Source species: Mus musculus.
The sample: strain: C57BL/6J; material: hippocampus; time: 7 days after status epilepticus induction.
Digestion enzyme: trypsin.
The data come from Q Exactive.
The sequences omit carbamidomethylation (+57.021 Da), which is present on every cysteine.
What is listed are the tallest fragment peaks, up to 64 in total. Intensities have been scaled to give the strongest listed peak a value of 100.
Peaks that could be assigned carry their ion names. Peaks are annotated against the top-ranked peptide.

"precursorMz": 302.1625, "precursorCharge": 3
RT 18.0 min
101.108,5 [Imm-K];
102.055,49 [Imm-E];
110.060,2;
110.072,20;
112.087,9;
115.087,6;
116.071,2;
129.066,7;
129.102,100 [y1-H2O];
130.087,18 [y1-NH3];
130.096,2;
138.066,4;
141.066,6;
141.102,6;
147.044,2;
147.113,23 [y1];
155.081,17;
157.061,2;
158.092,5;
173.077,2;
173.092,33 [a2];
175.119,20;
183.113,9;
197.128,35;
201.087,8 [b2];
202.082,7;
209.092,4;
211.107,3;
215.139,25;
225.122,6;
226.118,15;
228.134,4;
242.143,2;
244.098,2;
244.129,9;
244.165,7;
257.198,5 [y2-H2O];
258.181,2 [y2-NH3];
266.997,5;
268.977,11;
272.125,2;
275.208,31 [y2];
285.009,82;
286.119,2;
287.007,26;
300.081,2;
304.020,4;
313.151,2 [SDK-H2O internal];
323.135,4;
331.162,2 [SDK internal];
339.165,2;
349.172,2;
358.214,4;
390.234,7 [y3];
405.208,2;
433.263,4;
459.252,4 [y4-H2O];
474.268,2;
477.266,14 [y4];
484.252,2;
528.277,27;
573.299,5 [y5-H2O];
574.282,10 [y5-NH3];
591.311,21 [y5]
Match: AELNSDKK (confidence 0.90)
PTMs: none
Explained intensity: 45%
Bonds covered: 6 of 7
Observed mass: 903.466 Da
Order not shown by the fragments: A1-E2